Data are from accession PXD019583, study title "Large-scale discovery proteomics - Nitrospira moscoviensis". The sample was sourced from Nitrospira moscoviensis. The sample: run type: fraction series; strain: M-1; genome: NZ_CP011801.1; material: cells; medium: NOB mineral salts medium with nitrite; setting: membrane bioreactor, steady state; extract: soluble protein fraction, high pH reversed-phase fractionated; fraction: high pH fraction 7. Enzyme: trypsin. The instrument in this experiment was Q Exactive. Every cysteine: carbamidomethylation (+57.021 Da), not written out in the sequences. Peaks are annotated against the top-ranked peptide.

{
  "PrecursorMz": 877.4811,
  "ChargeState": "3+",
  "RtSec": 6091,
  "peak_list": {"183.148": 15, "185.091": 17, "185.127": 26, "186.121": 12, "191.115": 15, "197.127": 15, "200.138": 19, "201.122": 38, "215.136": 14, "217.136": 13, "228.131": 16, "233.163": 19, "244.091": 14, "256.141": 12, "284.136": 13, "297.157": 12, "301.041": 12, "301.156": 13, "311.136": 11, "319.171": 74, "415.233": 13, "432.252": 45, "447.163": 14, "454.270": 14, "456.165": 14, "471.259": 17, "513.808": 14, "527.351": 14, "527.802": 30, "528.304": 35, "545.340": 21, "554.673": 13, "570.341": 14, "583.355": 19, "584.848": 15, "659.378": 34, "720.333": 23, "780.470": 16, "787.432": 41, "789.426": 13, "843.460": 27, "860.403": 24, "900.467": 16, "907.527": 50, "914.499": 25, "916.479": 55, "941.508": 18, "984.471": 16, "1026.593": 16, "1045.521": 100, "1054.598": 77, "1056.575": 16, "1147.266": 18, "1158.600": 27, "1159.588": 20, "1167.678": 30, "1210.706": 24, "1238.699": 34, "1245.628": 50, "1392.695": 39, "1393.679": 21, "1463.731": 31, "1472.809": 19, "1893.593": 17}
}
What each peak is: y3 +GSR at 319.171, y4 +L at 432.252, y5 +L at 545.340, y6 +N at 659.378, y7 +Q at 787.432, y8 +E at 916.479, y9 +E at 1045.521, y10 +L at 1158.600, y11 +S at 1245.628, y12 +F at 1392.695, y13 +A at 1463.731, b2 +LA at 185.127, b5 +LER at 583.355, b8 +PVQ at 907.527, b8(2+) at 454.270, b9 +F at 1054.598, b9(2+) at 527.802, b10 +I at 1167.678, b11 +A at 1238.699, b13 +FS at 1472.809, y3-18 at 301.156, y4-17 at 415.233, y5-17 at 528.304, int PV at 197.127, int VQ-28 at 200.138, int SL at 201.122, int VQ at 228.131
Proposed peptide: LALERPVQFIAFSLEEQNLLGSR [99%]
Elemental formula: C119H192N32O35
Error: -0.5 ppm
Explained intensity: 62%
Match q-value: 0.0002
From protein: Peptidase, M28 family (NITMOv2_0217, A0A0K2G6Q6)
Protein positions: 110-132
Species: Nitrospira moscoviensis
Precursor neutral mass: 2629.421 Da